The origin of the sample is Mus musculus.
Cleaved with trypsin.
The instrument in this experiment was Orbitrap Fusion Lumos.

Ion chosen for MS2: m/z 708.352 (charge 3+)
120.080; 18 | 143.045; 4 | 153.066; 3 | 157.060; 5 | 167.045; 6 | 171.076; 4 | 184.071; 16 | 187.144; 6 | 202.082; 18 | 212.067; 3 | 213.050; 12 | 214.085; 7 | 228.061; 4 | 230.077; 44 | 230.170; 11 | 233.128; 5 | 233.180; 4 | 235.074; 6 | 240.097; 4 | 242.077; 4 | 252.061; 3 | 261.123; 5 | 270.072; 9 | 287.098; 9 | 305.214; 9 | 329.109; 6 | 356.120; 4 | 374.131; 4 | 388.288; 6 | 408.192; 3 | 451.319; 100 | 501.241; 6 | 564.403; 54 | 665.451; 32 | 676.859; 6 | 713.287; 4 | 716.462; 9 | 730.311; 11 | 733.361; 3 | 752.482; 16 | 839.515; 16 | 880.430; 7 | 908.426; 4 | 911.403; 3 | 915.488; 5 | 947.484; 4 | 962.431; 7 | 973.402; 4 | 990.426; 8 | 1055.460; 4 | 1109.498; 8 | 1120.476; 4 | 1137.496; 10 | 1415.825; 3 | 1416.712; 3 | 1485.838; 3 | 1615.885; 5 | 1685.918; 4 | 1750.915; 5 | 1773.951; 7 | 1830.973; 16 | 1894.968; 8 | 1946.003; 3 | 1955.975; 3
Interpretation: NDGSAERPYFM[Oxidation]SSTLK[TMTpro]
Conf.: 0.99
Mods: oxidation on M11 and a TMTpro tag on K16 | Formula: C85[13C]7H144N22[15N]2O31S | Theoretical neutral mass: 2122.0326 Da | Backbone bonds with an ion: 11 of 15 | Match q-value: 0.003 | Neutral mass: 2122.034 Da | Residues the ladder does not order: N1-D2, A5-R7, P8-Y9
Peaks accounted for: [(451.319, "y1"), (564.403, "y2"), (665.451, "y3"), (752.482, "y4"), (839.515, "y5"), (947.484, "y14^2"), (230.077, "b2"), (287.098, "b3"), (374.131, "b4"), (730.311, "b7"), (990.426, "b9"), (1137.496, "b10"), (1485.838, "y10-64"), (1685.918, "y12-64"), (915.488, "y14-64^2"), (212.067, "b2-18"), (213.050, "b2-17"), (270.072, "b3-17"), (356.120, "b4-18"), (713.287, "b7-17"), (973.402, "b9-17"), (1120.476, "b10-17"), (202.082, "a2"), (962.431, "a9"), (1109.498, "a10"), (233.128, "internal PY-28"), (235.074, "internal M[Oxidation]S"), (261.123, "internal PY"), (408.192, "internal PYF"), (120.080, "imm. F"), (305.214, "intact tag")]